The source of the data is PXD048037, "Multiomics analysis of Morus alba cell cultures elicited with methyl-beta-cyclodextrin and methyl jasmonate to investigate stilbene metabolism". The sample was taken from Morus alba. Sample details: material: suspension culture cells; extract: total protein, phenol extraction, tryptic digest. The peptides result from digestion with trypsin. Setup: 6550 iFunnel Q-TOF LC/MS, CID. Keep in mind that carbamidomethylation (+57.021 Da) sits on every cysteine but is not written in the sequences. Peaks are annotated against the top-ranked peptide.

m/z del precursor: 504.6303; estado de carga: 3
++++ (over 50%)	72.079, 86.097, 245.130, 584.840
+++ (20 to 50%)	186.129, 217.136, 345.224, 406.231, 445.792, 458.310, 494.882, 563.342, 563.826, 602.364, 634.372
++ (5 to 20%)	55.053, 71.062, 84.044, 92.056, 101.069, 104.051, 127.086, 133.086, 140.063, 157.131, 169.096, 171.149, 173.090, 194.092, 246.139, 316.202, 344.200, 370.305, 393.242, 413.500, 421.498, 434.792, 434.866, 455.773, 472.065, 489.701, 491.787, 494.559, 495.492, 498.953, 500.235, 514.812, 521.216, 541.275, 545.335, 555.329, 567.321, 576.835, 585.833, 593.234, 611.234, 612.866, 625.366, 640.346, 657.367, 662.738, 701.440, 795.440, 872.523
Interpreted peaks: y3 +IGR 345.224, y4 +I 458.310, y5 +S 545.335, y6 +G 602.364, y7 +V 701.440, y8 +K[Carbamyl] 872.523, y11^2+ +PAQ 584.840, y12^2+ +V 634.372, b2 +ML 245.130, b3 +V 344.200, b6 +PAQ 640.346, b7^2+ +K[Carbamyl] 406.231, y9-18^2+ 491.787, y12-18^2+ 625.366, a2 217.136, a3 316.202, parent-17^3+ 498.953, int PA 169.096, int PAQK[Carbamyl]V 567.321, Imm-V 72.079, Imm-Q-17 84.044, Imm-L/I 86.097, Imm-Q 101.069, Imm-M 104.051
Best hit: MLVPAQK[Carbamyl]VGSIIGR
Confidence in the match: fairly confident
Mods: carbamylation on K7; Chemical formula: C66H118N20O18S; Calculated mass: 1510.8654 Da; Explained intensity: 57%; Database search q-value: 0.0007; Protein: Poly(RC)-binding protein 1 (L484_024555, W9RHP7); Residues: 74-87; Order not fixed by the main ion series: M1-L2, P4-Q6, I12-R14